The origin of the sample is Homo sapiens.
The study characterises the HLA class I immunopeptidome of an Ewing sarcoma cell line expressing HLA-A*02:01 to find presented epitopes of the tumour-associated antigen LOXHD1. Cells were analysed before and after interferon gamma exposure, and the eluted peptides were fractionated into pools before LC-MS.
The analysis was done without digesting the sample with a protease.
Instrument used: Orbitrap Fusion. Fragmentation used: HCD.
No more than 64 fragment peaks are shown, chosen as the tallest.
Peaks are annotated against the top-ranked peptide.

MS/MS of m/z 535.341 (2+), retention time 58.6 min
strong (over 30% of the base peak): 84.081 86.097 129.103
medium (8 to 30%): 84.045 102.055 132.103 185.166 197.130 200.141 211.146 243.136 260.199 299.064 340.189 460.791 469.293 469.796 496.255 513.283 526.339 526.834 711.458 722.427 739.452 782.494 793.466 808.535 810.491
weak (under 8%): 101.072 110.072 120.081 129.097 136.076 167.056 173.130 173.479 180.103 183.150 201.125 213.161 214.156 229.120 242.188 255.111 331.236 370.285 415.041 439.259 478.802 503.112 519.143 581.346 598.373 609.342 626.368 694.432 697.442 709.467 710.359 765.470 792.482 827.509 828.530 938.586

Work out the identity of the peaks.
84.045 [imm. Q-NH3] | 84.081 [imm. K-NH3] | 86.097 [imm. L/I] | 101.072 [a1] | 132.103 [y1] | 214.156 [a2] | 242.188 [y2-H2O] | 260.199 [y2] | 331.236 [y3] | 460.791 [b8-H2O^2] | 469.796 [b8^2] | 496.255 [b4-NH3] | 513.283 [b4] | 526.339 [precursor-H2O^2] | 526.834 [precursor-NH3^2] | 598.373 [a5] | 609.342 [b5-NH3] | 626.368 [b5] | 711.458 [a6] | 722.427 [b6-NH3] | 739.452 [b6] | 782.494 [a7] | 792.482 [b7-H2O] | 793.466 [b7-NH3] | 810.491 [b7] | 828.530 [y7] | 938.586 [b8]

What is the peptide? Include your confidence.
QLDRIIAKL
Reliability: 0.99

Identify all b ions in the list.
b4, b5, b6, b7 and b8.

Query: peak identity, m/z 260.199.
m/z 260.199 is labelled y2, which refers to the last 2 residues (KL), charge 1+.

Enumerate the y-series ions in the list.
y1, y2, y3 and y7.